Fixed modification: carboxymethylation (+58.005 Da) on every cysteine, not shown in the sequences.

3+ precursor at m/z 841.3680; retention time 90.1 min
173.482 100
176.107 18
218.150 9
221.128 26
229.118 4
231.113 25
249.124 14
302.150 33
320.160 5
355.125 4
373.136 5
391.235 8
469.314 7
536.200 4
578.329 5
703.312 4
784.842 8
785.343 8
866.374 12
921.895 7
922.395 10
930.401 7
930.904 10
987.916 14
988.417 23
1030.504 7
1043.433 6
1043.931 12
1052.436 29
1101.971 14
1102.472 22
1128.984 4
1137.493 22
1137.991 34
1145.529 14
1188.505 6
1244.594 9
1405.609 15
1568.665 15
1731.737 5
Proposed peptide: FTAVEDQYYCVDCYKNFVAK
Confidence: firm
Mods: only the fixed ones
Molecular formula: C114H160N24O37S2
Error: +0.2 ppm
Intensity explained: 77%
Backbone bonds with an ion: 14 of 19
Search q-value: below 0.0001
Residues whose order the peaks leave open: F1-T2, C13-K15, N16-V18
Peak labels: [(1137.99, "y18++ isotope"), (302.15, "b3-H2O"), (1052.44, "y16++"), (221.13, "a2"), (231.11, "b2-H2O"), (988.42, "y15++ isotope"), (1137.49, "y18++"), (1102.47, "y17++ isotope"), (1405.61, "y11"), (1568.67, "y12"), (987.92, "y15++"), (1101.97, "y17++"), (249.12, "b2"), (1145.53, "y9"), (1043.93, "y16-NH3++"), (866.37, "y13++"), (922.40, "y14-NH3++ isotope"), (930.90, "y14++ isotope"), (218.15, "y2"), (1244.59, "y10"), (785.34, "y12++ isotope"), (784.84, "y12++"), (1030.50, "y8"), (921.90, "y14-NH3++"), (930.40, "y14++"), (1043.43, "y16-H2O++"), (1188.51, "b19++"), (1731.74, "y13"), (578.33, "y5"), (320.16, "b3"), (373.14, "internal EDQ"), (355.13, "internal EDQ-H2O"), (703.31, "y11++"), (536.20, "internal EDQY"), (1128.98, "y18-NH3++"), (229.12, "internal VE")]

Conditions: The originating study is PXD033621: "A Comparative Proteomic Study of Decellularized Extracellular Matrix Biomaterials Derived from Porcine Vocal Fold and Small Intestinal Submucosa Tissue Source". Sample from Sus scrofa. Sample conditions: material: vocal fold; treatment: native (not decellularized). Enzymatic digestion was performed using trypsin. The data come from Orbitrap Fusion.